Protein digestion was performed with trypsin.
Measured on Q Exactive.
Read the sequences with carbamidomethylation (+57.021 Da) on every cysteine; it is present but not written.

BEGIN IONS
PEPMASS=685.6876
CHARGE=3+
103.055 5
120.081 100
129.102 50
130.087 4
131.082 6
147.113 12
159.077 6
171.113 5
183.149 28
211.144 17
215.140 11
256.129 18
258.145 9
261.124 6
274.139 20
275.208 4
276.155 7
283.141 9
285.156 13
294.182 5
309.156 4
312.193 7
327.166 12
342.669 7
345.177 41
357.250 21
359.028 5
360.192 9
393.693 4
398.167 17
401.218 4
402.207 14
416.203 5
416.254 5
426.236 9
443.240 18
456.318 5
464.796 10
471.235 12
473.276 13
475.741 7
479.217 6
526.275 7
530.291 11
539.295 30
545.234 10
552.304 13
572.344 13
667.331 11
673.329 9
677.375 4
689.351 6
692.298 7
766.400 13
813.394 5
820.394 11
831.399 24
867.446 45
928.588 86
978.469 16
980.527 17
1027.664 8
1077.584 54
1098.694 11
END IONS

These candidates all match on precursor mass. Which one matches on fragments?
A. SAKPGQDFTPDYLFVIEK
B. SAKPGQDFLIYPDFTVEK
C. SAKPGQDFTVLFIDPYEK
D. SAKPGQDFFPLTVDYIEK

D: SAKPGQDFFPLTVDYIEK.

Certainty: firm
Matched peaks:
ion	m/z
y1	147.113
y2	276.155
y4	552.304
y5	667.331
y6	766.400
y7	867.446
y8	980.527
y9	1077.584
y9^2+	539.295
b2	159.077
b6^2+	285.156
b7^2+	342.669
b8	831.399
b8^2+	416.203
b9	978.469
y1-H2O	129.102
y1-NH3	130.087
y2-H2O	258.145
y9-H2O^2+	530.291
b8-H2O	813.394
a2	131.082
internal-PL-CO	183.149
internal-PL	211.144
internal-LT	215.140
internal-PGQ	283.141
internal-PLT-H2O	294.182
internal-PLT	312.193
internal-PGQD	398.167
internal-TVDY	479.217
internal-PGQDF	545.234
internal-PLTVDY	689.351
Imm-F	120.081